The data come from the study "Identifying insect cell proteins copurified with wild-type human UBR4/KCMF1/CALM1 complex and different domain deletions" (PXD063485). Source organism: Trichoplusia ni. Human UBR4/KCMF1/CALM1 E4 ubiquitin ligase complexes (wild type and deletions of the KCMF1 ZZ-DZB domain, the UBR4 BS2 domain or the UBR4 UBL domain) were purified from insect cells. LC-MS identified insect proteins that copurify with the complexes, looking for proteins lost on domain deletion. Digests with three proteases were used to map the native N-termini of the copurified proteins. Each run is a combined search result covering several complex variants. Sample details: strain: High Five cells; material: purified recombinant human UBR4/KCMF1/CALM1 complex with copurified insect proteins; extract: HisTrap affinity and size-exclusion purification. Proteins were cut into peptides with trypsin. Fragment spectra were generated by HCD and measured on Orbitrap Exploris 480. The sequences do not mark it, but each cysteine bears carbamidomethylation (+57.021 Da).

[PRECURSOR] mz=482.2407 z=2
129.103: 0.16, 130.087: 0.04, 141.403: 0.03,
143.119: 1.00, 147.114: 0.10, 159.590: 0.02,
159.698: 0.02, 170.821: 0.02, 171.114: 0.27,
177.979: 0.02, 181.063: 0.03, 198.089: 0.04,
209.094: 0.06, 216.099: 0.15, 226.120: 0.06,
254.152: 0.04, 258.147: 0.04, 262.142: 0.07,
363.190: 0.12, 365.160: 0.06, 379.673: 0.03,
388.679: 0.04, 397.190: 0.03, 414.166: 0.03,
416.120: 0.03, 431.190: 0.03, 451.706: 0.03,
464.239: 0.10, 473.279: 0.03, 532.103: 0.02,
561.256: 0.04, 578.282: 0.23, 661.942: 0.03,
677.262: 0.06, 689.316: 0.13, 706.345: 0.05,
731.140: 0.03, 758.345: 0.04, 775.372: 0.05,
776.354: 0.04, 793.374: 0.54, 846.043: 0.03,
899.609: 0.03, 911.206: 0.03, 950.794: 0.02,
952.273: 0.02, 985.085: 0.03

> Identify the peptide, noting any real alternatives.
GLSQNTTDK [99%]

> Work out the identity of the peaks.
a2 (143.119), y7 (793.374), b2 (171.114), y5 (578.282), y1-18 (129.103), internal-SQ (216.099), y6-17 (689.316), y3 (363.190), y1 (147.114), y4 (464.239), y2 (262.142), y6 (706.345), y7-17(2+) (388.679), y7-17 (776.354), y5-17 (561.256), y1-17 (130.087), b3 (258.147), internal-SQ-18 (198.089), y7(2+) (397.190), internal-SQNT (431.190)

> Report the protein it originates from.
Protein alan shepard (LOC113498558, A0A7E5W1L4), residues 172 to 180.

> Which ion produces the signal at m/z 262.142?
Peak at m/z 262.142, assigned y2: the last 2 residues (DK), charge 1+.